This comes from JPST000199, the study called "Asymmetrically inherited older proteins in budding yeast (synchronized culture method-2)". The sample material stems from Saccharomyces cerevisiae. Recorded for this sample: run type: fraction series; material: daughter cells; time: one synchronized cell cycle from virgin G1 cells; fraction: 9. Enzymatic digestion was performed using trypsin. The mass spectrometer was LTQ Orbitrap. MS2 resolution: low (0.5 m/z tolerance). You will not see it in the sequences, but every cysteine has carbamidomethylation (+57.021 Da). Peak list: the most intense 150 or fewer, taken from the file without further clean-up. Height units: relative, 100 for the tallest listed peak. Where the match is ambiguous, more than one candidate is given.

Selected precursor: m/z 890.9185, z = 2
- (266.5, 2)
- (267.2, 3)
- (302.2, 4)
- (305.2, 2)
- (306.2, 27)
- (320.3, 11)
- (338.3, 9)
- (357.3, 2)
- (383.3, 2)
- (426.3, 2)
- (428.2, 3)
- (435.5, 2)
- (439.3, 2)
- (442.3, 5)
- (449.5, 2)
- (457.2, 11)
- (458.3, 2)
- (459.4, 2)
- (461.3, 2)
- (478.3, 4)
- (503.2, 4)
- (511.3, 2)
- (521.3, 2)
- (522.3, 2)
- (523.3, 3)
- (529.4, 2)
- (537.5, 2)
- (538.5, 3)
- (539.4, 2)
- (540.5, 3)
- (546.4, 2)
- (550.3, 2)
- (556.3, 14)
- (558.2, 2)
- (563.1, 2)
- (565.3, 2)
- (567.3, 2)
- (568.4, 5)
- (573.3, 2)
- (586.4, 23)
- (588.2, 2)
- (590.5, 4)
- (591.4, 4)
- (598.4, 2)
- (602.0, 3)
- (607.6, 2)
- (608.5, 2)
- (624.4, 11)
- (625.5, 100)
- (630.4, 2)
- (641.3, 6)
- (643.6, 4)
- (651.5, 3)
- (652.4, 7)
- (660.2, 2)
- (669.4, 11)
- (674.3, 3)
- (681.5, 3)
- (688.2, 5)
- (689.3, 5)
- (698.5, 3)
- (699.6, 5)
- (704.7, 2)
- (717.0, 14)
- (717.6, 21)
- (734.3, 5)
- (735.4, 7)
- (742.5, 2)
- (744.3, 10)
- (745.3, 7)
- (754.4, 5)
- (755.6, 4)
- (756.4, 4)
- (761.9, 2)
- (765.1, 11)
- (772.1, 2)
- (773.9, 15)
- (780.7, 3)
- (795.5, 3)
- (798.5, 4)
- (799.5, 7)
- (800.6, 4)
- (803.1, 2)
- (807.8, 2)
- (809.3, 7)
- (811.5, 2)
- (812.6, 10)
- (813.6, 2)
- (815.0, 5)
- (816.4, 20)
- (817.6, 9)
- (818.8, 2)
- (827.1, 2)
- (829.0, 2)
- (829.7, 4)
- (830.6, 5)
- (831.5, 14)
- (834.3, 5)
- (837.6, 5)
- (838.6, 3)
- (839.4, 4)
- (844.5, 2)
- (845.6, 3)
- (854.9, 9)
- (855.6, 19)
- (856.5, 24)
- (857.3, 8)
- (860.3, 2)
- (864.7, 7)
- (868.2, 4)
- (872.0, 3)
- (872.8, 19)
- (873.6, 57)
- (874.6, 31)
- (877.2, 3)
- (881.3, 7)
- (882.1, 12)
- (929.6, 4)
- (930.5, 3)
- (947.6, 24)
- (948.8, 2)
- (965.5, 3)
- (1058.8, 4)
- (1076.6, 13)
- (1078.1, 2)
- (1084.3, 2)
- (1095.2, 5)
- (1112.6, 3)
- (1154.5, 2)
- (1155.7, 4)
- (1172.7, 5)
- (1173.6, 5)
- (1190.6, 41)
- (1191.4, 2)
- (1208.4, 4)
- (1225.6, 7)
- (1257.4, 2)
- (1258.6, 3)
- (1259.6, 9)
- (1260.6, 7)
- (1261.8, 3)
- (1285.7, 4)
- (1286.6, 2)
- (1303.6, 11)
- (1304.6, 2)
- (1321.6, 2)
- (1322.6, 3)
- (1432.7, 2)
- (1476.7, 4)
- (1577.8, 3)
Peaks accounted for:
- y3 +TGK, 305.2
- y4 +H, 442.3
- y5 +N, 556.3
- y6 +I, 669.4
- y7 +F, 816.4
- y8 +M, 947.6
- y9 +E, 1076.6
- y10 +N, 1190.6
- y11 +I, 1303.6
- y12 +E, 1432.7
- y12^2, 717.0
- y13^2 +N, 773.9
- b4, 478.3
- b5 +I, 591.4
- b7 +NE, 834.3
- b8 +M, 965.5
- b9 +F, 1112.6
- b10 +I, 1225.6
- b12 +NH, 1476.7
- b13 +T, 1577.8
- y7-H2O, 798.5
- y11-H2O, 1285.7
- y13-H2O^2, 765.1
- b5-H2O, 573.3
- b11-H2O, 1321.6
- b11-NH3, 1322.6
- p-H2O^2, 882.1
- y7+i, 817.6
- y8+i, 948.8
- y10+i, 1191.4
- y11+i, 1304.6
Suggested sequence: YANEINEMFINHTGK (0.99)
Mods: none
Calculated monoisotopic mass: 1779.8250 Da
Error: -1.4 ppm
Matched intensity: 26%
Backbone bonds with an ion: 12 of 14
Organism: Saccharomyces cerevisiae
Precursor neutral mass: 1779.822 Da